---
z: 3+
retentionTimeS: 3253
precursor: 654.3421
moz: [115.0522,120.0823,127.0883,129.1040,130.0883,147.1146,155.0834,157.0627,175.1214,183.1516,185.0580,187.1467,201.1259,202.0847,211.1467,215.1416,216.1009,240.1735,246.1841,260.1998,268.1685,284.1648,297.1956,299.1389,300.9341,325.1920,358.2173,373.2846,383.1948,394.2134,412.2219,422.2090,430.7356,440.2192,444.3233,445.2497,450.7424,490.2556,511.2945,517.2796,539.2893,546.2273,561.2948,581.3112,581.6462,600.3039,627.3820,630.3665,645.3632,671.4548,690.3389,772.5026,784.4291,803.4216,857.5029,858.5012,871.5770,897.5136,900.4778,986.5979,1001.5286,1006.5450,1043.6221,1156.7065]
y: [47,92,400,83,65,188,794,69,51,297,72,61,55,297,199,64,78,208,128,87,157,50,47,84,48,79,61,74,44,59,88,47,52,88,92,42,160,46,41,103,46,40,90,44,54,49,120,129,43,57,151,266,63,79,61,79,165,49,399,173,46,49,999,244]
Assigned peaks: 900.4778 = y8, 202.0847 = b2, 147.1146 = y1, 450.7424 = y8++, 690.3389 = y6, 246.1841 = y2, 120.0823 = F immonium, 561.2948 = y5, 412.2219 = b4, 299.1389 = b3, 129.1040 = y1-H2O, 803.4216 = y7, 325.1920 = internal NPL, 185.0580 = b2-NH3, 130.0883 = y1-NH3, 358.2173 = internal PLF, 394.2134 = b4-H2O, 600.3039 = y11-NH3++, 1001.5286 = y9, 490.2556 = y4, 445.2497 = internal PLFS
Putative peptide: SNPLFSVTNTPIEAEDVK [99%]
Mods: none | Monoisotopic mass: 1959.9789 Da | Precursor mass error: +13.0 ppm | Share of listed intensity explained: 28% | Backbone bonds with an ion: 11 of 17

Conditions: Conditions of this sample: material: bacterial cells; medium: meat simulation medium; time: exponential growth phase. Proteolytic enzyme: trypsin. MS/MS on Q Exactive HF-X, fragmentation by HCD.